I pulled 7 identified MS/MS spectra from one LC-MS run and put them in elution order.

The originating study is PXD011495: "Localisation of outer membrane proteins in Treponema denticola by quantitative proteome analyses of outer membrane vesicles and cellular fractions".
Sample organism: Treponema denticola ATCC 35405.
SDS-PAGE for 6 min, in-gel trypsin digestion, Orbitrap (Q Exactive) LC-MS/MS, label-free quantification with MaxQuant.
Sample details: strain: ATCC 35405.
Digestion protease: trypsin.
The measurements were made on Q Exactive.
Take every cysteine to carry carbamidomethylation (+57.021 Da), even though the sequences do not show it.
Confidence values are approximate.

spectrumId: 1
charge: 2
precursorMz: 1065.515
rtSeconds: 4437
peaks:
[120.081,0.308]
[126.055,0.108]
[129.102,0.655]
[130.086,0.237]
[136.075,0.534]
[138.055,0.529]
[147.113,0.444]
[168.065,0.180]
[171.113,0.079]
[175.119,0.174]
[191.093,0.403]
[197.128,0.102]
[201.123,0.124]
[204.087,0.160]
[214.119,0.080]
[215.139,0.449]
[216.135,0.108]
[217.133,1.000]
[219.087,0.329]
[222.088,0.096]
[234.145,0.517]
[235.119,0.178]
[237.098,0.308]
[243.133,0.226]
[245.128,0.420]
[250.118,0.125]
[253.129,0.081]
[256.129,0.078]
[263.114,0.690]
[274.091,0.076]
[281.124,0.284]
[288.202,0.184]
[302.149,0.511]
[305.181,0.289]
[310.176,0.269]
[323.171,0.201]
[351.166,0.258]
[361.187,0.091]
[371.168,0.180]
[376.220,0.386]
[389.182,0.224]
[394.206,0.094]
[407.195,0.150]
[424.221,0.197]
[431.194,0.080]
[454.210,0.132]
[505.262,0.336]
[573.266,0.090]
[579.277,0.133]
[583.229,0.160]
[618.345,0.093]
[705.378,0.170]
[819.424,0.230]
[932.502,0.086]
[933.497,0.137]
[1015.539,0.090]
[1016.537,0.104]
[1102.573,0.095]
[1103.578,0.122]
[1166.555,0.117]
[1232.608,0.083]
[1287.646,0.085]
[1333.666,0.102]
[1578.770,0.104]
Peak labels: {"147.113": "y1 +K", "234.145": "y2 +S", "305.181": "y3 +A", "376.220": "y4 +A", "505.262": "y5 +E", "618.345": "y6 +I", "705.378": "y7 +S", "819.424": "y8 +N", "932.502": "y9 +I", "243.133": "b2 +EL", "129.102": "y1-18", "130.086": "y1-17", "216.135": "y2-18", "1015.539": "y10-64", "1102.573": "y11-64", "215.139": "a2", "302.149": "internal-PFG", "389.182": "internal-PFGS", "120.081": "immonium F", "1016.537": "y10-64 iso1", "1103.578": "y11-64 iso1"}
Hits:
- ELPFGSTTESM[Oxidation]INSIEAASK selected as M+2 - 99%
Bonds covered: 10 of 19
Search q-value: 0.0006
Protein match: Topoisomerase IV, A subunit, putative (TDE_2118, Q73KU9)
Residues: 227-246
Organism: Treponema denticola
Measured neutral mass: 2129.015 Da (M+2 peak)
Order not shown by the fragments: E1-L2, P3-M11

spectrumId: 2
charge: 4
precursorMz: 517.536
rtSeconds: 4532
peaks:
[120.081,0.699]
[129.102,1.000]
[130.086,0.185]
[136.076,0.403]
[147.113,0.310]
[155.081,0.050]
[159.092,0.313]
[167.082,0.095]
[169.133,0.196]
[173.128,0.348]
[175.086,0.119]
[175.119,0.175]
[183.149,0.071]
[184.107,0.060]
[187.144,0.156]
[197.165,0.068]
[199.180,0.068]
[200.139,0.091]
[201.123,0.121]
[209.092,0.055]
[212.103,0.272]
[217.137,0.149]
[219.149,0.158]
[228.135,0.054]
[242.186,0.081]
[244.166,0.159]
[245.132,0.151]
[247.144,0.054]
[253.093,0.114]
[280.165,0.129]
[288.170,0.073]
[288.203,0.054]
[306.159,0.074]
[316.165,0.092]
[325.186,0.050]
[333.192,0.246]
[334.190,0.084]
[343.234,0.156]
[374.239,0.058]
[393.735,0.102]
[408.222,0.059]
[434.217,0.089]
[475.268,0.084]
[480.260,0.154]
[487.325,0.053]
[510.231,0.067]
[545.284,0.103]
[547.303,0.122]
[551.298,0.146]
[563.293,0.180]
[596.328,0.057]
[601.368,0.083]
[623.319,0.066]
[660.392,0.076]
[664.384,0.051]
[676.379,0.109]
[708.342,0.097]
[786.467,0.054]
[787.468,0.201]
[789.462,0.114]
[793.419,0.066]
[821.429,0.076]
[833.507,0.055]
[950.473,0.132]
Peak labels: {"147.113": "y1 +K", "333.192": "y2 +W", "480.260": "y3 +F", "551.298": "y4 +A", "664.384": "y5 +L", "242.186": "b2 +KI", "786.467": "b7", "393.735": "b7^2", "475.268": "b8^2 +Y", "596.328": "b10^2 +IE", "129.102": "y1-18", "130.086": "y1-17", "316.165": "y2-17", "325.186": "internal-IPN", "334.190": "internal-PVH", "408.222": "internal-PNPV", "545.284": "internal-PNPVH", "708.342": "internal-PNPVHY", "120.081": "immonium F", "136.076": "immonium Y", "159.092": "immonium W", "787.468": "b7 iso1"}
Hits:
- KIPNPVHYIEPNLAFWK selected as M+1 - 99%
Bonds covered: 9 of 16
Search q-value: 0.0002
Protein match: Lipoprotein, putative (TDE_2540, Q73JX3)
Residues: 742-758
Organism: Treponema denticola
Measured neutral mass: 2066.115 Da (M+1 peak)
Order not shown by the fragments: K1-I2, P3-H7, I9-E10, P11-N12

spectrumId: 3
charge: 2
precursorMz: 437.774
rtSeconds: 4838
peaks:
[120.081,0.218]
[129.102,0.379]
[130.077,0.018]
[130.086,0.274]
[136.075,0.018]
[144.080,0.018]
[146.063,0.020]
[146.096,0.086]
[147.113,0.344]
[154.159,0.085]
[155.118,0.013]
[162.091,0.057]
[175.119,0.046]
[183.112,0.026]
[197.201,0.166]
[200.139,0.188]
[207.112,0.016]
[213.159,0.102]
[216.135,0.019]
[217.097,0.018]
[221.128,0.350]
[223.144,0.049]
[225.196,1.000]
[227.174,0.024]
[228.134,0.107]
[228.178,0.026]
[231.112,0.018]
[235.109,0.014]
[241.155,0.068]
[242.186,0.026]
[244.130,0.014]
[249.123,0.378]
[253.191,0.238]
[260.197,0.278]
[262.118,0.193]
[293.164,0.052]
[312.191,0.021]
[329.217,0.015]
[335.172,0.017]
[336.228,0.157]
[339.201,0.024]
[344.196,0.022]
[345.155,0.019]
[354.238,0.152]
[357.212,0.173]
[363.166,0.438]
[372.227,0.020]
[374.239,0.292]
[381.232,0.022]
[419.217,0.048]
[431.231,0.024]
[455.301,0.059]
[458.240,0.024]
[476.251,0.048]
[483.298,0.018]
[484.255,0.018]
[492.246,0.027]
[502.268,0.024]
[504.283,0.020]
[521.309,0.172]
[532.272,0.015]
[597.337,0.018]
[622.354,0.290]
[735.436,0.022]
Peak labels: {"147.113": "y1 +K", "260.197": "y2 +L", "374.239": "y3 +N", "521.309": "y4 +F", "622.354": "y5 +T", "735.436": "y6 +L", "253.191": "b2 +[Delta:H(2)C(2)]-IL", "354.238": "b3 +T", "129.102": "y1-18", "130.086": "y1-17", "242.186": "y2-18", "357.212": "y3-17", "504.283": "y4-17", "336.228": "b3-18", "483.298": "b4-18", "597.337": "b5-18", "225.196": "a2", "200.139": "internal-NL-28", "221.128": "internal-TF-28", "228.134": "internal-NL", "231.112": "internal-TF-18", "249.123": "internal-TF", "262.118": "internal-FN", "345.155": "internal-TFN-18", "363.166": "internal-TFN", "476.251": "internal-LTFN", "120.081": "immonium F"}
Hits:
- [Delta:H(2)C(2)]-ILTFNLK - 90%
Bonds covered: 6 of 6
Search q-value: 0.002
Protein match: Uncharacterized protein (TDE_2492, Q73JU3)
Residues: 70-76
Organism: Treponema denticola
Measured neutral mass: 873.533 Da
Order not shown by the fragments: none

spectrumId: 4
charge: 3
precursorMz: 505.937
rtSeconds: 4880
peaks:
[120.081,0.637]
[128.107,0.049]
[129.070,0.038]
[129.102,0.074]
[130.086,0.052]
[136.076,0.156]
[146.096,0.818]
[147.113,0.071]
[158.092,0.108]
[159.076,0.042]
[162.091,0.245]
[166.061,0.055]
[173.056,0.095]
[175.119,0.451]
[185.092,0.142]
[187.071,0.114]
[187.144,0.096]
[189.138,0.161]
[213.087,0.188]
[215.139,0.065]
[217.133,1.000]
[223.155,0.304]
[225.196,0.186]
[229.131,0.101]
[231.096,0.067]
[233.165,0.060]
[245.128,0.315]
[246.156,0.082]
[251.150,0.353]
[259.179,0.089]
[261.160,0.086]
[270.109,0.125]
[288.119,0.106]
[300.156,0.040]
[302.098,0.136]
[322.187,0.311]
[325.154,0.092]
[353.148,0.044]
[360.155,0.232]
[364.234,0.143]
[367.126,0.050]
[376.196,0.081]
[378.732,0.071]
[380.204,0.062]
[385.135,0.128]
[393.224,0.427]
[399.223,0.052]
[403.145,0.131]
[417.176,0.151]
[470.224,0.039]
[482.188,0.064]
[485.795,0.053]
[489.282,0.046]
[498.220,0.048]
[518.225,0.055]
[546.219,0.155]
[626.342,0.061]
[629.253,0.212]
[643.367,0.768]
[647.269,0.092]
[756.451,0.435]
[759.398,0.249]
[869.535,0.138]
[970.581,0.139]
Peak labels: {"175.119": "y1 +R", "246.156": "y2 +A", "393.224": "y3 +F", "643.367": "y5 +HI", "322.187": "y5^2", "756.451": "y6 +L", "378.732": "y6^2", "869.535": "y7 +L", "970.581": "y8 +T", "485.795": "y8^2", "245.128": "b2 +[Delta:H(2)C(2)]-FA", "360.155": "b3 +D", "417.176": "b4 +G", "546.219": "b5 +E", "647.269": "b6 +T", "158.092": "y1-17", "229.131": "y2-17", "376.196": "y3-17", "489.282": "y4-17", "626.342": "y5-17", "629.253": "b6-18", "146.096": "a1", "217.133": "a2", "518.225": "a5", "159.076": "internal-AD-28", "173.056": "internal-DG", "187.071": "internal-AD", "187.144": "internal-TL-28", "213.087": "internal-ET-18", "215.139": "internal-TL", "223.155": "internal-LH-28", "231.096": "internal-ET", "233.165": "internal-IF-28", "251.150": "internal-LH", "261.160": "internal-IF", "270.109": "internal-GET-18", "288.119": "internal-GET", "302.098": "internal-DGE", "364.234": "internal-LLH", "403.145": "internal-DGET", "120.081": "immonium F"}
Hits:
- [Delta:H(2)C(2)]-FADGETLLHIFAR - 90%
Bonds covered: 10 of 12
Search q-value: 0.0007
Protein match: Ankyrin repeat protein (TDE_2693, Q73J83)
Residues: 245-257
Organism: Treponema denticola
Measured neutral mass: 1514.789 Da
Order not shown by the fragments: F1-A2, H9-I10

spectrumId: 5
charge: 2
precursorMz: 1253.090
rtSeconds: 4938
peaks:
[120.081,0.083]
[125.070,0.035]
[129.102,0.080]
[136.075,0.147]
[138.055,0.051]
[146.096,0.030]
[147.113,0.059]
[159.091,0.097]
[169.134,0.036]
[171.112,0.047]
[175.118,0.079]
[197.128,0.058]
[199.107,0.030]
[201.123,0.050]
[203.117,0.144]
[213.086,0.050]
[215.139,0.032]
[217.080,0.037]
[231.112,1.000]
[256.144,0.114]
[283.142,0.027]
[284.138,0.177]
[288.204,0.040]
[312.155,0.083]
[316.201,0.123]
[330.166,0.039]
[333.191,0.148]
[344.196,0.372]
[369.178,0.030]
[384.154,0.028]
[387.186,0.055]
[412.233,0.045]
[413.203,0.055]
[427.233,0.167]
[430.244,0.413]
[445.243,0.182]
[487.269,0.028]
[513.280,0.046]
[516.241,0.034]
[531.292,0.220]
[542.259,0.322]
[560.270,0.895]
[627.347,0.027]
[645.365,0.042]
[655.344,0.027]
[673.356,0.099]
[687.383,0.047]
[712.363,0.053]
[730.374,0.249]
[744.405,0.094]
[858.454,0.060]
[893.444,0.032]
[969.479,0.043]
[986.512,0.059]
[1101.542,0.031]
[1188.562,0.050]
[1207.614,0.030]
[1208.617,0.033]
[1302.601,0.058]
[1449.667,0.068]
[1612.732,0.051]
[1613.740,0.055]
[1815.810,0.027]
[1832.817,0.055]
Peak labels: {"147.113": "y1 +K", "333.191": "y2 +W", "430.244": "y3 +P", "531.292": "y4 +T", "687.383": "y6 +GV", "744.405": "y7 +G", "858.454": "y8 +N", "986.512": "y9 +Q", "1101.542": "y10 +D", "1188.562": "y11 +S", "1302.601": "y12 +N", "1449.667": "y13 +F", "1612.732": "y14 +Y", "1832.817": "y16 +GY", "231.112": "b2 +[Delta:H(2)C(2)]-FG", "344.196": "b3 +I", "445.243": "b4 +T", "560.270": "b5 +D", "673.356": "b6 +I", "730.374": "b7 +G", "893.444": "b8 +Y", "129.102": "y1-18", "412.233": "y3-18", "513.280": "y4-18", "969.479": "y9-17", "1815.810": "y16-17", "427.233": "b4-18", "542.259": "b5-18", "655.344": "b6-18", "712.363": "b7-18", "146.096": "a1", "203.117": "a2", "316.201": "a3", "171.112": "internal-GI", "197.128": "internal-IT-18", "199.107": "internal-TP", "201.123": "internal-VT", "215.139": "internal-IT", "217.080": "internal-TD", "256.144": "internal-PW-28", "284.138": "internal-PW", "312.155": "internal-ITD-18", "330.166": "internal-ITD", "384.154": "internal-GYY", "387.186": "internal-GITD", "120.081": "immonium F", "136.075": "immonium Y", "159.091": "immonium W", "1613.740": "y14 iso1"}
Hits:
- [Delta:H(2)C(2)]-FGITDIGYYFNSDQNGGVTPWK - 90%
Bonds covered: 19 of 21
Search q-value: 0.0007
Protein match: Peptidase S9 prolyl oligopeptidase catalytic domain-containing protein (TDE_0100, Q73RI8)
Residues: 546-567
Organism: Treponema denticola
Measured neutral mass: 2504.165 Da
Order not shown by the fragments: F1-G2, G17-V18

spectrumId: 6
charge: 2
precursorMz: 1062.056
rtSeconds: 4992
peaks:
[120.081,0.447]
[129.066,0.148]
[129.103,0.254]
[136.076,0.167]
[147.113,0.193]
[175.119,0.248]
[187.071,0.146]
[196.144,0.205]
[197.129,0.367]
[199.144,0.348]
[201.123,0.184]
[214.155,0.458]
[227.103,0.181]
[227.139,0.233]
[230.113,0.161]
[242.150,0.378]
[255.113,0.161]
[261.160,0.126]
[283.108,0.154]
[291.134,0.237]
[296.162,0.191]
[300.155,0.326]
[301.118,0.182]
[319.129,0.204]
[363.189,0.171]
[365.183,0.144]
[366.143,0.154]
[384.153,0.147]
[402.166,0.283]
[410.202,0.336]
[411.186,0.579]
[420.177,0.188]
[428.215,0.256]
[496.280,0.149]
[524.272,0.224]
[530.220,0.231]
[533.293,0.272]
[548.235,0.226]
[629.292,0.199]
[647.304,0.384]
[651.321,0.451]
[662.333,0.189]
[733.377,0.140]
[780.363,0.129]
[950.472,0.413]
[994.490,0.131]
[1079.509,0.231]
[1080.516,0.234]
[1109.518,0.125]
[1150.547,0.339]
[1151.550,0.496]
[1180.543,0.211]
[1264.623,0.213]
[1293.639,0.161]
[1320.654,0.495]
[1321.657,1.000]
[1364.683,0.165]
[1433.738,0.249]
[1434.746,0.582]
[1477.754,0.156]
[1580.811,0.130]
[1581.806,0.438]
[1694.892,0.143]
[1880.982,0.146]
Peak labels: {"175.119": "y1 +R", "651.321": "y7", "780.363": "y8 +E", "950.472": "y10 +GL", "1079.509": "y11 +E", "1150.547": "y12 +A", "1320.654": "y14 +GL", "1433.738": "y15 +L", "1580.811": "y16 +F", "242.150": "b2 +QI", "428.215": "b4 +AD", "296.162": "b3-17", "410.202": "b4-18", "411.186": "b4-17", "524.272": "b5-17", "214.155": "a2", "300.155": "internal-IAD", "120.081": "immonium F", "1080.516": "y11 iso1", "1151.550": "y12 iso1", "1321.657": "y14 iso1", "1434.746": "y15 iso1", "1581.806": "y16 iso1"}
Hits:
- QIADLFLGLAEGLEGGSFAGR selected as M+2 - 99%
Bonds covered: 11 of 20
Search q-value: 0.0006
Protein match: Glycine reductase complex protein GrdD (grdD, Q73R52)
Residues: 6-26
Organism: Treponema denticola
Measured neutral mass: 2122.097 Da (M+2 peak)
Order not shown by the fragments: Q1-I2, A3-D4, G8-L9, G12-L13, G15-G20

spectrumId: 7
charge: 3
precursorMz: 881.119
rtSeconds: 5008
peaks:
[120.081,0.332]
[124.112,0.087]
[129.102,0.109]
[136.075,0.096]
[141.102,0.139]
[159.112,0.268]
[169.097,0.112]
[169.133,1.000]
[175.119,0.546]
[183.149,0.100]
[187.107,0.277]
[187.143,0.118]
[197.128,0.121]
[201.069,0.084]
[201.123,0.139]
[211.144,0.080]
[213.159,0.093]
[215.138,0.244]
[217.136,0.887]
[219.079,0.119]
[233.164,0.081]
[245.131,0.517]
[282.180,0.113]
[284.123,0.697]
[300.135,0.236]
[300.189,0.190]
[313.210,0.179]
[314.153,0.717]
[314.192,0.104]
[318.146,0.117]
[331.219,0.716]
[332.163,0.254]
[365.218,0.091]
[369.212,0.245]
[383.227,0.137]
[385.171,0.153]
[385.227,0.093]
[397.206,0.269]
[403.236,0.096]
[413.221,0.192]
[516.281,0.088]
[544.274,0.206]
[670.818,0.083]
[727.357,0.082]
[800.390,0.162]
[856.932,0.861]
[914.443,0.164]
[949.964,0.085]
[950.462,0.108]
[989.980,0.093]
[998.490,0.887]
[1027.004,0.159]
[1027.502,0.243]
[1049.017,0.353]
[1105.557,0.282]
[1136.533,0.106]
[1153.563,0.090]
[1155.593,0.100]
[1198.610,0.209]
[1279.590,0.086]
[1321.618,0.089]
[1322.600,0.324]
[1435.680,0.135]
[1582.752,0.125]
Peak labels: {"175.119": "y1 +R", "331.219": "y2 +R", "1153.563": "y9", "800.390": "y13^2", "856.932": "y14^2 +I", "914.443": "y15^2 +D", "949.964": "y16^2 +A", "998.490": "y17^2 +P", "1049.017": "y18^2 +T", "1105.557": "y19^2 +L", "1198.610": "y21^2 +SV", "245.131": "b2 +LM", "332.163": "b3 +S", "313.210": "y2-18", "314.192": "y2-17", "1136.533": "y9-17", "1321.618": "y11-18", "1322.600": "y11-17", "1435.680": "y12-17", "1582.752": "y13-17", "989.980": "y17-17^2", "314.153": "b3-18", "413.221": "b4-18", "217.136": "a2", "141.102": "internal-PA-28", "159.112": "internal-SV-28", "169.097": "internal-PA", "187.107": "internal-SV", "187.143": "internal-LT-28", "197.128": "internal-LT-18", "201.069": "internal-MS-18", "213.159": "internal-VL", "215.138": "internal-LT", "219.079": "internal-MS", "282.180": "internal-SVL-18", "284.123": "internal-PAD", "300.135": "internal-MSV-18", "300.189": "internal-SVL", "318.146": "internal-MSV", "383.227": "internal-LTPA", "385.171": "internal-TPAD", "397.206": "internal-PADI", "544.274": "internal-PADIF", "120.081": "immonium F", "950.462": "y16^2 iso1"}
Hits:
- LMSVLTPADIFIGEMAFLMNDRR selected as M+1 - 99%
Bonds covered: 12 of 22
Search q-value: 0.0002
Protein match: Cyclic nucleotide-binding protein (TDE_0102, Q73RI6)
Residues: 348-370
Organism: Treponema denticola
Measured neutral mass: 2640.335 Da (M+1 peak)
Order not shown by the fragments: L1-M2, F11-E14, M15-D21